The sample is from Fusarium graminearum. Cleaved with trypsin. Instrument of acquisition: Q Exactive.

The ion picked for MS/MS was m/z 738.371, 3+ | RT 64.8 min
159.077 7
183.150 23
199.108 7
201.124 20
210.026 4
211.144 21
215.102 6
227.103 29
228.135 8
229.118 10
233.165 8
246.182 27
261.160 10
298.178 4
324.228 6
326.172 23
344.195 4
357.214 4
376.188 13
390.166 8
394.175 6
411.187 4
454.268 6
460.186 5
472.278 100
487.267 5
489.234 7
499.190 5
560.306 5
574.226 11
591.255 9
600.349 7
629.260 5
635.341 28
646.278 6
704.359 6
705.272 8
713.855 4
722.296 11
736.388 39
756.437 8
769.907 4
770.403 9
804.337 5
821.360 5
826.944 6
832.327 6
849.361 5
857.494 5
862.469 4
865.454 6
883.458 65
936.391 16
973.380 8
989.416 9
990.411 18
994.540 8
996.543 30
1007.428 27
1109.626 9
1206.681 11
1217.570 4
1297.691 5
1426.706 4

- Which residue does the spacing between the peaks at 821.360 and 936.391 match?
  With a residue mass of 115.027, aspartate (D) matches the gap of 115.031.

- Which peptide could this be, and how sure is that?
  SAFGNNMVDAPLLFTYPEVK
P(correct): 99%

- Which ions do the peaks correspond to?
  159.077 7 b(2)
183.150 23 internal PL-CO
199.108 7 internal PE-CO
201.124 20 internal EV-CO
210.026 4 n/a
211.144 21 internal PL
215.102 6 internal VD
227.103 29 internal PE
228.135 8 n/a
229.118 10 internal EV
233.165 8 internal LF-CO
246.182 27 y(2)
261.160 10 internal LF
298.178 4 n/a
324.228 6 internal PLL
326.172 23 internal PEV
344.195 4 n/a
357.214 4 y(3)-H2O
376.188 13 n/a
390.166 8 internal YPE
394.175 6 n/a
411.187 4 n/a
454.268 6 y(4)-H2O
460.186 5 b(5)-NH3
472.278 100 y(4)
487.267 5 n/a
489.234 7 internal YPEV
499.190 5 n/a
560.306 5 n/a
574.226 11 b(6)-NH3
591.255 9 b(6)
600.349 7 n/a
629.260 5 n/a
635.341 28 y(5)
646.278 6 n/a
704.359 6 n/a
705.272 8 b(7)-NH3
713.855 4 n/a
722.296 11 b(7)
736.388 39 y(6)
756.437 8 n/a
769.907 4 n/a
770.403 9 n/a
804.337 5 b(8)-NH3
821.360 5 b(8)
826.944 6 n/a
832.327 6 n/a
849.361 5 n/a
857.494 5 n/a
862.469 4 n/a
865.454 6 y(7)-H2O
883.458 65 y(7)
936.391 16 b(9)
973.380 8 n/a
989.416 9 b(10)-H2O
990.411 18 n/a
994.540 8 n/a
996.543 30 y(8)
1007.428 27 b(10)
1109.626 9 y(9)
1206.681 11 y(10)
1217.570 4 b(12)
1297.691 5 n/a
1426.706 4 n/a

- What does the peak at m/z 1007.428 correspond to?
  The peak at m/z 1007.428 is assigned to b(10), which represents the first 10 residues (SAFGNNMVDA), charge 1+.